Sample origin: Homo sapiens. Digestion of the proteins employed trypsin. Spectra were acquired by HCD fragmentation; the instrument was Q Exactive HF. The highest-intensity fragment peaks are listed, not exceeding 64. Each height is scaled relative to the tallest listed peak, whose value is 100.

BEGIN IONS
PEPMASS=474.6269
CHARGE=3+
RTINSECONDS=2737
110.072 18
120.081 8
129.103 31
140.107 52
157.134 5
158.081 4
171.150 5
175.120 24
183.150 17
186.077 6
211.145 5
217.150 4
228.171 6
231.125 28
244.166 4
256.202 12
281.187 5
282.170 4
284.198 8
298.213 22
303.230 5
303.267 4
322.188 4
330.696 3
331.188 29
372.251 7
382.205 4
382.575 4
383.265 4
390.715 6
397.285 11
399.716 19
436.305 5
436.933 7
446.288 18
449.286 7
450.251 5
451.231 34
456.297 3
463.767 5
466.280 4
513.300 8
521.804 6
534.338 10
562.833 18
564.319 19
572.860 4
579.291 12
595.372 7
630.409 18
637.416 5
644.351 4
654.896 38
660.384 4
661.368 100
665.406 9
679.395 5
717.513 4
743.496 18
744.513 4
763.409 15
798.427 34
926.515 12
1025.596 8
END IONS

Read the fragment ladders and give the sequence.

Neutral precursor mass: 1420.859 Da, from m/z 474.6269 at charge 3+.

y ladder from the C-terminus, baseline water + proton = 19.018:
y1 175.120: +156.102 = R
y3 451.231: +276.111 = a gap that fits E + F (order open)
y4 564.319: +113.088 = L/I
y5 661.368: +97.049 = P
y6 798.427: +137.059 = H
y7 926.515: +128.088 = K
y8 1025.596: +99.081 = V
Between the last y ion and the whole peptide (MH+): 396.27 = a gap (residues unknown)

Start at 1.007 (a proton) and follow the b series from the N-terminus:
b? 298.213: +297.206 = a gap (residues unknown)
b? 397.285: +99.072 = V

Combined: {297.206}VVKHPL{276.111}R. These steps give only the mass of each gap. L is written for L/I.

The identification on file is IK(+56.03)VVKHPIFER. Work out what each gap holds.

IK(+56.03) weighs 297.205, for the gap of 297.206.
FE weighs 276.111, for the gap of 276.111.
Its calculated mass is 1420.855 Da, and the precursor gives 1420.859.

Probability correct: 90%
Peaks accounted for: imm H at 110.07; imm F at 120.08; y1 at 175.12; int. PI-CO at 183.15; int. PI at 211.15; int. VK at 228.17; int. K(+56.03)V-CO at 256.20; b2-NH3 at 281.19; int. K(+56.03)V at 284.20; b2 at 298.21; y5^2 at 331.19; b6-H2O^2 at 372.25; int. K(+56.03)VV at 383.27; y6-H2O^2 at 390.72; b3 at 397.29; y6^2 at 399.72; y10^3 at 436.93; y3 at 451.23; y7^2 at 463.77; y8^2 at 513.30; y9^2 at 562.83; y4 at 564.32; y10^2 at 654.90; y5 at 661.37; b6-H2O at 743.50; y6 at 798.43; y7 at 926.52; y8 at 1025.60